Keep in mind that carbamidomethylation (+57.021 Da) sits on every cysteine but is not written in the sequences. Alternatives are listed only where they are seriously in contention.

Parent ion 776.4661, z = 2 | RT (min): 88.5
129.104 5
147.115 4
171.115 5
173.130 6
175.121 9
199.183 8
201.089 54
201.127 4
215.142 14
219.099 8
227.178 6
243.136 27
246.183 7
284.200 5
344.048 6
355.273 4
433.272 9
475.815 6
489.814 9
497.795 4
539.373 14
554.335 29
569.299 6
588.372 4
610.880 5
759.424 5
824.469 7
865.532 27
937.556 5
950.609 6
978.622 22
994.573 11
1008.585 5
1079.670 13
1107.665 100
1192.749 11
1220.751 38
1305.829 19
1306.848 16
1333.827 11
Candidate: IGLVRPGTALELLEA
Conf.: near certain
Mods: none
Molecular formula: C70H122N18O21
Calculated monoisotopic mass: 1550.9032 Da
Backbone bonds with an ion: 8 of 14
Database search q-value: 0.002
Species: Homo sapiens
Precursor neutral mass: 1550.918 Da
Specificity: one end was not made by the enzyme
Explained peaks:
1107.665: b11
201.089: y2-H2O
1220.751: b12
554.335: b11^2
865.532: b9
243.136: internal-LE
978.622: b10
539.373: b5
215.142: internal-LE-CO
1079.670: a11
1192.749: a12
1333.827: b13
433.272: b9^2
489.814: b10^2
219.099: y2
199.183: internal-LL-CO
227.178: internal-LL
569.299: internal-PGTALE
610.880: b12^2
284.200: b3
171.115: b2

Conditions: Organism: Homo sapiens. Pooled skin (3 mg) lysed in RapiGest or ProteaseMAX in ammonium bicarbonate by sonication and heating; DTT reduction, iodoacetamide alkylation, trypsin digestion 3 or 16 h at 37 or 50 °C; analysed on a Q Exactive. Conditions of this sample: material: epidermal skin (pooled from donors); extract: ProteaseMAX surfactant; time: 16 h trypsin digestion; digestion temperature: 37 °C. Protein cleavage by trypsin. The peptides were measured on Q Exactive.